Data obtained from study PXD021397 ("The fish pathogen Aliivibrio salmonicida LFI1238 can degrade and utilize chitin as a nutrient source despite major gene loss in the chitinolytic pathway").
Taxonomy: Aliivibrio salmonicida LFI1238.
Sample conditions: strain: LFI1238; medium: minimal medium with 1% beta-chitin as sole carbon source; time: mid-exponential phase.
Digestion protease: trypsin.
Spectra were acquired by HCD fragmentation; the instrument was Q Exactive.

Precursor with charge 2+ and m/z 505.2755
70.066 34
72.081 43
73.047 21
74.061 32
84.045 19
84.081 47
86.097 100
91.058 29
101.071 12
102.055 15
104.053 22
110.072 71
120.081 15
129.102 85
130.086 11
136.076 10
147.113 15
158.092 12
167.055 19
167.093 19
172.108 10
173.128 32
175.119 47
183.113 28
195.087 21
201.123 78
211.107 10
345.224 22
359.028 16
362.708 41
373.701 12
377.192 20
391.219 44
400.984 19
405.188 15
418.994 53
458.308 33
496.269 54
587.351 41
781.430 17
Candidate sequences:
1) EVGHELGLR - confident
PTMs: none
Chemical formula: C43H72N14O14
Error: +1.2 ppm
Intensity explained: 56%
Backbone bonds with an ion: 6 of 8
Source protein: Pyrimidine/purine nucleotide 5'-monophosphate nucleosidase (VSAL_I0695, B6EGG4)
Species: Aliivibrio salmonicida
Observed mass: 1008.536 Da
Order taken from the database: E1-V2, G7-L8
Fragment assignments: 175.119: y1+; 345.224: y3+; 458.308: y4+; 587.351: y5+; 362.708: y6++; 781.430: y7+; 391.219: y7++; 158.092: y1-NH3+; 211.107: b2-H2O+; 405.188: b4-H2O+; 102.055: a1+; 201.123: a2+; 496.269: p-H2O++; 167.093: internal-GH-CO; 195.087: internal-GH; 72.081: imm(V); 84.045: imm(E-H2O); 86.097: imm(L/I); 110.072: imm(H)